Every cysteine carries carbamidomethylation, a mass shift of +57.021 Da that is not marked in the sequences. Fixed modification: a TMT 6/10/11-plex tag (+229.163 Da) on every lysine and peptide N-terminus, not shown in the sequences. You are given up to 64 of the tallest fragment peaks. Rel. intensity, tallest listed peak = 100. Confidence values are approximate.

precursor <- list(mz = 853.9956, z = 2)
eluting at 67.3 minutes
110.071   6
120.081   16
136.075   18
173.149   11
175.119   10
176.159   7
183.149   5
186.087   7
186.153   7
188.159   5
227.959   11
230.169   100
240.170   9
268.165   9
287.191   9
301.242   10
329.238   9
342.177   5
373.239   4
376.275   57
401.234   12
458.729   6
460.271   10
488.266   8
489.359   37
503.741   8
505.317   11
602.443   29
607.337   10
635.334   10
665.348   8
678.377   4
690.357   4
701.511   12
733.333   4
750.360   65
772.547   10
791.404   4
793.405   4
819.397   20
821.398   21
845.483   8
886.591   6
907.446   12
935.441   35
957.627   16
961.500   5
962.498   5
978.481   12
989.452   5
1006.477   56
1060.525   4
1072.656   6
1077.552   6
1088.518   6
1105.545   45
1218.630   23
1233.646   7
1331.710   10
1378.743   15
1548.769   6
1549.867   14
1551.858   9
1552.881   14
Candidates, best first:
1. GNSFDANAVILK (secure)
Monoisotopic mass: 1705.9769 Da | Backbone bonds with an ion: 11 of 11 | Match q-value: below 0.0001
Peak labels: 230.169 = intact tag, 750.360 = b5+, 376.275 = y1+, 1006.477 = b8+, 1105.545 = b9+, 489.359 = y2+, 935.441 = b7+, 602.443 = y3+, 1218.630 = b10+, 821.398 = b6+, 120.081 = imm(F), 957.627 = y7+, 907.446 = a7+, 401.234 = b2+, 701.511 = y4+, 978.481 = a8+, 460.271 = a3+, 635.334 = b4+, 772.547 = y5+, 607.337 = a4+, 1331.710 = b11+, 287.191 = b1+, 488.266 = b3+, 845.483 = precursor-NH3++, 186.087 = AN internal, 1077.552 = a9+, 1088.518 = b9-NH3+, 1072.656 = y8+, 886.591 = y6+, 989.452 = b8-NH3+, 733.333 = b5-NH3+, 373.239 = a2+, 793.405 = a6+

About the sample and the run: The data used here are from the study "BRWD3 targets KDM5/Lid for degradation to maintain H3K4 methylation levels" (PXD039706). The sample comes from Drosophila melanogaster. Experimental condition: material: embryos; time: 18-24 h after egg laying; extract: anti-HA immunoprecipitation; mixed conditions: BRWD3-HA IP and Oregon-R control IP, 3 replicates each. Proteolytic enzyme: trypsin. Note that the data were acquired on Orbitrap Fusion with HCD fragmentation.